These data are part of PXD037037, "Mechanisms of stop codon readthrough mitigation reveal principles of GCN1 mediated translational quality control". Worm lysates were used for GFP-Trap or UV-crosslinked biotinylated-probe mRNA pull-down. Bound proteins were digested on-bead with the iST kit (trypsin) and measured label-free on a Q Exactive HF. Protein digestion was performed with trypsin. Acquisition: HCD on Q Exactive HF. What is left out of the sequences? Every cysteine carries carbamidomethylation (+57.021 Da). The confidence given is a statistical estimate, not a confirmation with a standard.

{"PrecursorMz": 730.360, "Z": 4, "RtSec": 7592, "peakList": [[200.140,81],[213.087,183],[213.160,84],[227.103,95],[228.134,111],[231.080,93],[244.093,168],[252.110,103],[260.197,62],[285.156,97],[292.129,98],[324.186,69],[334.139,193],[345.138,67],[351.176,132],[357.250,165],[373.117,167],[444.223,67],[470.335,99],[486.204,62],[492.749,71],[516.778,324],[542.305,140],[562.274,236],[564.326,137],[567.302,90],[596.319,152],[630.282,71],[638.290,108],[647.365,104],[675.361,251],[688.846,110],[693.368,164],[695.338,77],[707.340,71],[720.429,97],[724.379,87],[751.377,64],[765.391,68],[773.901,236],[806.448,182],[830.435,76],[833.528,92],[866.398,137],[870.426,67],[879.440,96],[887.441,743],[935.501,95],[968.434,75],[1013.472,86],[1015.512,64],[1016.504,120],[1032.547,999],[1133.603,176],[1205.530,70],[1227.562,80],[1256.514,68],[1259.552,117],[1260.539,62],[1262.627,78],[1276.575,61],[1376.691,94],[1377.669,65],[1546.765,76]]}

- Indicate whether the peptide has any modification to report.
  Yes, record deamidation on N10.

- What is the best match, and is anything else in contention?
  YQNRIPDPCN(deam)IGLNETPEIENRFK (near certain)

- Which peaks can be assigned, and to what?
  200.140 [internal-LN-28] | 213.087 [internal-PD] | 227.103 [internal-PE] | 228.134 [internal-LN] | 244.093 [internal-NE] | 285.156 [internal-GLN] | 292.129 [b2] | 373.117 [internal-DPC] | 444.223 [b7(2+)] | 486.204 [internal-PCN(deam)I] | 492.749 [b8(2+)] | 516.778 [y8(2+)] | 562.274 [b4] | 564.326 [y4] | 567.302 [y9(2+)] | 630.282 [b10(2+)] | 647.365 [a5] | 675.361 [b5] | 688.846 [y11(2+)] | 693.368 [y5] | 765.391 [y13-17(2+)] | 773.901 [y13(2+)] | 806.448 [y6] | 830.435 [y14(2+)] | 870.426 [b7-17] | 879.440 [y15-17(2+)] | 887.441 [b7] | 935.501 [y7] | 1015.512 [y8-17] | 1016.504 [y17(2+)] | 1032.547 [y8] | 1133.603 [y9] | 1259.552 [b10] | 1262.627 [y10] | 1376.691 [y11] | 1377.669 [b23-18(2+)] | 1546.765 [y13]

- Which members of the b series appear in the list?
  b2, b4, b5, b7, b8 and b10.

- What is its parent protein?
  ATP synthase subunit d, mitochondrial (atp-5, Q17763, Caenorhabditis elegans), residues 154 to 177.

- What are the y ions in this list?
  y4, y5, y6, y7, y8, y9, y10, y11, y13, y14 and y17.

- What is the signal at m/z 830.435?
  You are looking at y14(2+) at m/z 830.435, which corresponds to the last 14 residues (IGLNETPEIENRFK), charge 2+.